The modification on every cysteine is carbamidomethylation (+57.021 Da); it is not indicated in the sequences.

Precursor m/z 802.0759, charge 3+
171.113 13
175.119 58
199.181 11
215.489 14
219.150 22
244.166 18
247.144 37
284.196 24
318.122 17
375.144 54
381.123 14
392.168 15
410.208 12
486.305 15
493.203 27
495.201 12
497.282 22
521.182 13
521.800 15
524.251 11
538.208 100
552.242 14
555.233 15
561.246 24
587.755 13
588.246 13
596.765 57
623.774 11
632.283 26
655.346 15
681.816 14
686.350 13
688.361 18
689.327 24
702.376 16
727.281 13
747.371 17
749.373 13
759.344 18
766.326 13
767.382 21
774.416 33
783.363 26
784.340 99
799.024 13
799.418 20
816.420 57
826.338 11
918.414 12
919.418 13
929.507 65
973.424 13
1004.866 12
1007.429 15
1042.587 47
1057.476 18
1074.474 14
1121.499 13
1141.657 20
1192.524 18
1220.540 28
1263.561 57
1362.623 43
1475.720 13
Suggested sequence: DGTSIRFDDNAAVIINTDKNPK (highly likely, 90%)
PTMs: none; Theoretical neutral mass: 2403.2030 Da; Source protein: 50S ribosomal protein L14 (rpl14, D1J742); Protein positions: 72-93; Taxon: Ectocarpus siliculosus; Order not shown by the fragments: D1-D9, T17-D18, K19-N20, P21-K22
Marked peaks:
| m/z | ion |
|---|---|
| 244.166 | y2 |
| 284.196 | AVI internal |
| 486.305 | y4 |
| 521.800 | y9²⁺ |
| 552.242 | b10-H2O²⁺ |
| 561.246 | b10²⁺ |
| 587.755 | b11-H2O²⁺ |
| 588.246 | b11-NH3²⁺ |
| 596.765 | b11²⁺ |
| 623.774 | b12-NH3²⁺ |
| 632.283 | b12²⁺ |
| 681.816 | b13²⁺ |
| 702.376 | y6 |
| 816.420 | y7 |
| 929.507 | y8 |
| 1007.429 | b9 |
| 1042.587 | y9 |
| 1121.499 | b10 |
| 1141.657 | y10 |
| 1192.524 | b11 |
| 1263.561 | b12 |
| 1362.623 | b13 |
| 1475.720 | b14 |

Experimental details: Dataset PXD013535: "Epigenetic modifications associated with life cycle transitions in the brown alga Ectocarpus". Sample species: Ectocarpus siliculosus. The sample: strain: Ec32; material: histones from isolated nuclei; extract: acid-extracted histones, SDS-PAGE gel band, protease digest. Proteolysis: trypsin. The spectra come from Q Exactive HF-X, and fragmentation was by HCD.